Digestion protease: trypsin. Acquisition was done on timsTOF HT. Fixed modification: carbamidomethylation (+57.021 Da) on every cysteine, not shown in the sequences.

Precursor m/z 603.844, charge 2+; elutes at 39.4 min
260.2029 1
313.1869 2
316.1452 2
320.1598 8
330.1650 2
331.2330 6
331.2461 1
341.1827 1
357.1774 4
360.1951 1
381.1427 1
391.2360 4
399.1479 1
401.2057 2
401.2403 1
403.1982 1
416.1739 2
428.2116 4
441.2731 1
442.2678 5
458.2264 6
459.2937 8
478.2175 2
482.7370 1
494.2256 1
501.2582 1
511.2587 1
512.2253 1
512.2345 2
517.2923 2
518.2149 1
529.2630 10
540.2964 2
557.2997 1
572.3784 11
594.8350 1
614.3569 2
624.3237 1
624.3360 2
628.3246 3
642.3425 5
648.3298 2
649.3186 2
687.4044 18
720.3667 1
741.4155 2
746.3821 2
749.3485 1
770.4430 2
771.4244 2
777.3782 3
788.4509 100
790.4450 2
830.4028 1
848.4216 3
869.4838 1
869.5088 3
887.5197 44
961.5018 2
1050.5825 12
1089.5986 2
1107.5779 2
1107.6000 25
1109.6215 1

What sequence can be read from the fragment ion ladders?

The precursor sits at m/z 603.844 with charge 2+, so the neutral mass is 1205.673 Da.

y ladder as read from the C-terminus, with water plus a proton (19.018) as the base:
y? 331.2330: +312.2152 = a mass that would fit R + R
y? 459.2937: +128.0607 = Q
y? 572.3784: +113.0847 = L/I
y? 687.4044: +115.0260 = D
y? 788.4509: +101.0465 = T
y? 887.5197: +99.0688 = V
y? 1050.5825: +163.0628 = Y
y? 1107.6000: +57.0175 = G
Subtracting the last y ion from MH+: 99.08 = V

These steps get as far as VGYVTDLQ(312.2152 Da), leaving the gaps open. Mass does not tell L from I, so L stands for either.

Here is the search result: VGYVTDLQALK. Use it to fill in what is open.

312.2152: ALK, 312.216 by calculation
Calculated mass 1205.666 Da; observed 1205.673 Da.

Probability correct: 99%
Explained peaks: [(331.23, "y3 +ALK"), (459.29, "y4 +Q"), (572.38, "y5 +L"), (687.40, "y6 +D"), (788.45, "y7 +T"), (887.52, "y8 +V"), (1050.58, "y9 +Y"), (1107.60, "y10 +G"), (320.16, "b3 +VGY"), (442.27, "y4-17"), (770.44, "y7-18"), (771.42, "y7-17"), (869.51, "y8-18"), (1089.60, "y10-18"), (594.84, "prec-18^2+"), (313.19, "internal LQA"), (330.17, "internal TDL"), (357.18, "internal DLQ"), (428.21, "internal DLQA"), (458.23, "internal TDLQ")]